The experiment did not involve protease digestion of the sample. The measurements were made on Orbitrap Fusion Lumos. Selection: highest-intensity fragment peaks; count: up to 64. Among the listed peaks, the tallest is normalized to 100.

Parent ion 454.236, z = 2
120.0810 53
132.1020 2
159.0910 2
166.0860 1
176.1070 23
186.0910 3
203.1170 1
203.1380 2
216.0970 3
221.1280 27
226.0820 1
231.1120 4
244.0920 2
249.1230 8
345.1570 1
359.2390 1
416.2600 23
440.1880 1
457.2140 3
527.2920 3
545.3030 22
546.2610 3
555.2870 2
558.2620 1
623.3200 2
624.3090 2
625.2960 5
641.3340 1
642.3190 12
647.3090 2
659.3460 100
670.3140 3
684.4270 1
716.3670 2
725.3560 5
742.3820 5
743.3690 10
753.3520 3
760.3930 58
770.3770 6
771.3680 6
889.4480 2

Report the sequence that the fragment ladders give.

At charge 2+, a precursor m/z of 454.236 gives a neutral mass of 906.457 Da.

We read the y series from the C-terminus, starting from water plus a proton (19.018):
y1 132.1020: +113.0842 = L/I
y2 203.1380: +71.0360 = A
y3 359.2390: +156.1010 = R
y4 416.2600: +57.0210 = G
y5 545.3030: +129.0430 = E
y6 659.3460: +114.0430 = N
y7 760.3930: +101.0470 = T
From the end of the y ladder to the whole peptide (MH+): 147.07 = F

The peptide that matches is FTNEGRAL, with a calculated mass of 906.456 Da. Telling L from I takes more than these masses.

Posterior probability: 99%
Annotation: 120.0810 -> immonium F, 132.1020 -> y(1), 203.1380 -> y(2), 216.0970 -> internal-TN, 221.1280 -> a(2), 226.0820 -> internal-NE-18, 231.1120 -> b(2)-18, 244.0920 -> internal-NE, 249.1230 -> b(2), 345.1570 -> b(3)-18, 359.2390 -> y(3), 416.2600 -> y(4), 457.2140 -> internal-NEGR, 527.2920 -> y(5)-18, 545.3030 -> y(5), 641.3340 -> y(6)-18, 642.3190 -> y(6)-17, 659.3460 -> y(6), 742.3820 -> y(7)-18, 743.3690 -> y(7)-17, 760.3930 -> y(7)